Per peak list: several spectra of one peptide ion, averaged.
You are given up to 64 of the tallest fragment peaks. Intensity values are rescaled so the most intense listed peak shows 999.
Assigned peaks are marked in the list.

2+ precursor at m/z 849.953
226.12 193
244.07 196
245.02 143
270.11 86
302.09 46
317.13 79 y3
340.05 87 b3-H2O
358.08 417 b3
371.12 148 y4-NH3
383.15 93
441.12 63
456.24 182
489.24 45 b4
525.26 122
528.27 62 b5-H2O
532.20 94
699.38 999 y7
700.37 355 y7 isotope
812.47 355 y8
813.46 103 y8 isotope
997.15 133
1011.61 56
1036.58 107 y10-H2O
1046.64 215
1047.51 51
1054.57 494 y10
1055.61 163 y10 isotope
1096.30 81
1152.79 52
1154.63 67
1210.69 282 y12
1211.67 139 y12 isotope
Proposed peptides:
1) LDEMGVEIIPVDAGIK: probable
Elemental formula: C75H127N17O25S
Theoretical neutral mass: 1697.8910 Da
Intensity explained: 67%
Bonds covered: 6 of 15
Order not fixed by the main ion series: L1-E3, G5-V6, E7-I8, P10-A13, G14-K16

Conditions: The sample under study is from Zea mays. Ion dissociation was performed by HCD. Fragment tolerance: 0.5 m/z.